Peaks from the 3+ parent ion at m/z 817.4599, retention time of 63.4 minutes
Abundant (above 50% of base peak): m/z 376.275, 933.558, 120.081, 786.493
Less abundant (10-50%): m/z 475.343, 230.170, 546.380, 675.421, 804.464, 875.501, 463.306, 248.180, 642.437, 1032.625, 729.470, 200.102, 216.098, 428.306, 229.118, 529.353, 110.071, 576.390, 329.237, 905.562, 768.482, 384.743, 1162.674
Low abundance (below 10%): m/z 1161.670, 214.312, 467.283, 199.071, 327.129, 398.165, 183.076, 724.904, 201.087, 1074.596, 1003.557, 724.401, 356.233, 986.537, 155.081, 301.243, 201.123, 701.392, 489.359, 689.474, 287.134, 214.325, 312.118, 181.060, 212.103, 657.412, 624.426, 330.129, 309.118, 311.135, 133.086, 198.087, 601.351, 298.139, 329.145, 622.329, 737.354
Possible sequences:
1. [TMT6plex]-VVTLSGFVESQAQAEEAVK[TMT6plex] | 99%
Precursor error: +4.4 ppm | Backbone bonds with an ion: 17 of 18 | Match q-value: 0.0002 | Measured neutral mass: 2449.358 Da | Stretches of unproven order: S10-Q11
Assigned peaks: y1 at 376.275; y2 at 475.343; y3 at 546.380; y4 at 675.421; y5 at 804.464; y6 at 875.501; y7 at 1003.557; y8 at 1074.596; b1 at 329.237; b2 at 428.306; b3 at 529.353; b4 at 642.437; b5 at 729.470; b6 at 786.493; b7 at 933.558; b8 at 1032.625; b9 at 1161.670; y4-H2O at 657.412; y7-NH3 at 986.537; b4-H2O at 624.426; b6-H2O at 768.482; a1 at 301.243; a7 at 905.562; AE-H2O internal at 183.076; SQ-H2O internal at 198.087; QA internal at 200.102; AE internal at 201.087; VT internal at 201.123; SQ internal at 216.098; VE internal at 229.118; SQA internal at 287.134; QAE-H2O internal at 311.135; AEE-H2O internal at 312.118; QAE internal at 329.145; AEE internal at 330.129; imm F at 120.081; intact tag at 230.170; b9 isotope at 1162.674

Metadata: The protease here was trypsin.